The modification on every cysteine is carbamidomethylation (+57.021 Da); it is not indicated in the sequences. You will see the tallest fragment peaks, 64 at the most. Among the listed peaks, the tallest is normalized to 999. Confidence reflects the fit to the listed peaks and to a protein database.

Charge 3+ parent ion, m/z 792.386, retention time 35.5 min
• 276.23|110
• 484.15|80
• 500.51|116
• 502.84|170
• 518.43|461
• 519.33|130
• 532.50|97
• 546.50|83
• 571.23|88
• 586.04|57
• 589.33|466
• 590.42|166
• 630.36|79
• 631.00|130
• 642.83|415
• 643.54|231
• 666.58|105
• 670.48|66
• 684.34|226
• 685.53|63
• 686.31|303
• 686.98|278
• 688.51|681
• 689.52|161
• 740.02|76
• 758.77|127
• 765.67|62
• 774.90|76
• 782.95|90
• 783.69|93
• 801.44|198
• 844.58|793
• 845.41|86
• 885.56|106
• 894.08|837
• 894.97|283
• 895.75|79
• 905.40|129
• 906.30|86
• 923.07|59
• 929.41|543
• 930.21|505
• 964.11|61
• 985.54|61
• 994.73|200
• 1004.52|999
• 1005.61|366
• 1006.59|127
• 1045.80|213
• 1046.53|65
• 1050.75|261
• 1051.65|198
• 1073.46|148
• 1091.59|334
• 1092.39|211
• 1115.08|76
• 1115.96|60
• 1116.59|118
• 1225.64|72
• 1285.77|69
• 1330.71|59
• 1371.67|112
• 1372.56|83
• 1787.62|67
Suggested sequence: VYGPDGGQMVSPAADELVAEIEK (prob. 0.99)
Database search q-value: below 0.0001; Neutral mass: 2374.136 Da
What each peak is:
• 276.23|110 = y2
• 484.15|80 = ?
• 500.51|116 = ?
• 502.84|170 = b10++
• 518.43|461 = y4
• 519.33|130 = y4 isotope
• 532.50|97 = b5
• 546.50|83 = b11++
• 571.23|88 = b6-H2O or y5-H2O
• 586.04|57 = ?
• 589.33|466 = y5 or b6
• 590.42|166 = ?
• 630.36|79 = b13++
• 631.00|130 = ?
• 642.83|415 = y12++
• 643.54|231 = ?
• 666.58|105 = ?
• 670.48|66 = y6-H2O
• 684.34|226 = ?
• 685.53|63 = ?
• 686.31|303 = y13++
• 686.98|278 = ?
• 688.51|681 = y6
• 689.52|161 = y6 isotope
• 740.02|76 = ?
• 758.77|127 = ?
• 765.67|62 = ?
• 774.90|76 = ?
• 782.95|90 = ?
• 783.69|93 = ?
• 801.44|198 = y7 or y15++
• 844.58|793 = b17++
• 845.41|86 = ?
• 885.56|106 = ?
• 894.08|837 = y17++ or b18++
• 894.97|283 = ?
• 895.75|79 = ?
• 905.40|129 = b9
• 906.30|86 = b9 isotope
• 923.07|59 = ?
• 929.41|543 = b19++
• 930.21|505 = ?
• 964.11|61 = ?
• 985.54|61 = ?
• 994.73|200 = ?
• 1004.52|999 = b10
• 1005.61|366 = b10 isotope
• 1006.59|127 = ?
• 1045.80|213 = y9
• 1046.53|65 = ?
• 1050.75|261 = b21++
• 1051.65|198 = ?
• 1073.46|148 = b11-H2O
• 1091.59|334 = b11
• 1092.39|211 = b11 isotope
• 1115.08|76 = b22++
• 1115.96|60 = ?
• 1116.59|118 = y10
• 1225.64|72 = ?
• 1285.77|69 = ?
• 1330.71|59 = b14
• 1371.67|112 = y13
• 1372.56|83 = y13 isotope
• 1787.62|67 = ?

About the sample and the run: Sampled organism(s): Eubacterium limosum. Sample details: strain: ATCC 8486; material: cells; medium: defined medium with 50 mM proline betaine; treatment: growth substrate proline betaine. Proteolysis was carried out with trypsin. The instrument was Orbitrap Fusion. MS2 resolution: low (0.5 m/z tolerance).